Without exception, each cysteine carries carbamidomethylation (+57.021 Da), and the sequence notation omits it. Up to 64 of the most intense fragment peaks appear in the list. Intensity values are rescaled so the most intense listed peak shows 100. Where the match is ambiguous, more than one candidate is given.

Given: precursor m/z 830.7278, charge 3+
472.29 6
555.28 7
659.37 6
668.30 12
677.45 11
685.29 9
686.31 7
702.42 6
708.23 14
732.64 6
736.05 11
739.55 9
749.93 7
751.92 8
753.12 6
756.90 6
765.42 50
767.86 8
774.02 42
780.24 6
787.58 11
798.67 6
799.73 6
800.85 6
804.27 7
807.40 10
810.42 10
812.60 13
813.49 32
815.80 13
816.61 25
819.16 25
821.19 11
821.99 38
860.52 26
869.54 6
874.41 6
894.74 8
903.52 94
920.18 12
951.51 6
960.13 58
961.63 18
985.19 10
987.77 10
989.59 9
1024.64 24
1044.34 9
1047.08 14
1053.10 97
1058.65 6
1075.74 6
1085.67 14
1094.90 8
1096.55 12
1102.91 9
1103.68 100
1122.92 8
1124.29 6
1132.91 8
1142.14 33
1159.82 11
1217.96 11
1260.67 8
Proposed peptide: GNITGELYINNQDATVSCLHDR [99%]
Modifications: only the fixed ones
Calculated monoisotopic mass: 2489.1605 Da
Precursor mass error: +0.4 ppm
Cleavages seen: 11 of 21
Species: Staphylococcus aureus
Order taken from the database: G1-N2, N11-Q12, D13-V16, S17-R22
Fragment matches: 1103.68 y19^2; 1053.10 y18^2; 903.52 y15^2; 960.13 y16^2; 765.42 y13^2; 774.02 y20^3; 821.99 y14^2; 1024.64 y17^2; 961.63 b9; 708.23 y12^2 or b13-H2O^2; 668.30 b7-NH3; 787.58 y6; 685.29 b7; 555.28 b6-NH3; 1075.74 b10; 659.37 b12^2

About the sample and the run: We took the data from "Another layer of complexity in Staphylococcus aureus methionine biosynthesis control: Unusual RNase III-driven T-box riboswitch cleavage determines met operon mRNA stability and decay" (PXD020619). Source species: Staphylococcus aureus subsp. aureus str. Newman. Conditions of this sample: strain: Newman; material: cells; medium: chemically defined medium without methionine; treatment: methionine addition after methionine deprivation; dose: 10 mM methionine; time: 240 min after methionine addition; method: Orbitrap Elite, label-free. Peptides were produced with trypsin as the protease. Fragmentation used: CID. Expect fragment mass errors of up to 0.5 m/z.